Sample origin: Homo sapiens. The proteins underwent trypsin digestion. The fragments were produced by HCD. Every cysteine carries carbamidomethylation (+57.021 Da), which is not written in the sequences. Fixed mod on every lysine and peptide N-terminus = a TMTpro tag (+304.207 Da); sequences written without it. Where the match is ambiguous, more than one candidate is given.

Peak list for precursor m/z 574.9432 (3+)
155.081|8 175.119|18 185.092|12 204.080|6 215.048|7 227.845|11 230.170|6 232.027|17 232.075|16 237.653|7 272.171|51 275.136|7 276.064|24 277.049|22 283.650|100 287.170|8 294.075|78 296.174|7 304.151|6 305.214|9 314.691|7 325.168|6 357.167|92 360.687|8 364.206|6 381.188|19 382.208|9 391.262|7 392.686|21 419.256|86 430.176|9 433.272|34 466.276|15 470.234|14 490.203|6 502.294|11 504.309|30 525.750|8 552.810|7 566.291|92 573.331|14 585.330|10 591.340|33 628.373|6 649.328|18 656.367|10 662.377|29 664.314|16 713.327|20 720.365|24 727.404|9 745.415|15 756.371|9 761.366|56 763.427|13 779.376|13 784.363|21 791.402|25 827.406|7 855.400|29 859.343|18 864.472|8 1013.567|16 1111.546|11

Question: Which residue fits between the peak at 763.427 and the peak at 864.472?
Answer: Gap: 101.045 | Match: threonine (T) | Residue mass: 101.048

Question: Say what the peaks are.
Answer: 175.119 [y1+ +R], 272.171 [y2+ +P], 859.343 [y7+], 430.176 [y7++], 433.272 [b1+ +Q], 504.309 [b2+ +A], 591.340 [b3+ +S], 662.377 [b4+ +A], 763.427 [b5+ +T], 864.472 [b6+ +T], 470.234 [y4-H3PO4+], 304.151 [y5-H3PO4++], 664.314 [y6-H3PO4+], 761.366 [y7-H3PO4+], 381.188 [y7-H3PO4++], 573.331 [b3-H2O+], 745.415 [b5-H2O+], 305.214 [tag ion]

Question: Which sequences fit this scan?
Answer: QASATTPGHES[Phospho]PR
Confidence in the match: 0.99
Other possibilities: nothing close

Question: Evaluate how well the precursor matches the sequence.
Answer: Using the theoretical m/z of 574.9426, one obtains an error of +1.1 ppm.